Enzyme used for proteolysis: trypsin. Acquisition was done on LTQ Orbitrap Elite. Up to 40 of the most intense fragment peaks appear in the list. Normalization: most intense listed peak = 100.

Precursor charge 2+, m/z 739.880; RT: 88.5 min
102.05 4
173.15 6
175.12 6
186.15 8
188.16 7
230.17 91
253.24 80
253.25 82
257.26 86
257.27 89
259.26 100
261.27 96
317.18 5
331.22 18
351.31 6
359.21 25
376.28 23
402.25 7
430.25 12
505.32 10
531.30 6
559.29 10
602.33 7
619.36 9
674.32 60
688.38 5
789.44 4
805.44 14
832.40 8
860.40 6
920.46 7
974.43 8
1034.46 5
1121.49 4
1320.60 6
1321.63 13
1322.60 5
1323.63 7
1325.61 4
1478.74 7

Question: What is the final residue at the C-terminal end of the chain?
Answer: Lysine, symbol K.

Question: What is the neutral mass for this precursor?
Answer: Subtract 1.00728 from the m/z and multiply the result by 2: 1477.745 Da.

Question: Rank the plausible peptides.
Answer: [TMT6plex]-EAEDWNEK[TMT6plex] (0.99)

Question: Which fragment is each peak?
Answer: 376.28 [y1], 505.32 [y2], 619.36 [y3], 805.44 [y4], 359.21 [b1], 430.25 [b2], 559.29 [b3], 674.32 [b4], 860.40 [b5], 974.43 [b6], 602.33 [y3-17], 331.22 [a1], 402.25 [a2], 531.30 [a3], 832.40 [a5], 102.05 [Imm-E], 230.17 [intact tag]

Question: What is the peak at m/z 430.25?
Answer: The annotation at m/z 430.25 is b2, which stands for the first 2 residues (EA), charge 1+.

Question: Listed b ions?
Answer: b1, b2, b3, b4, b5 and b6.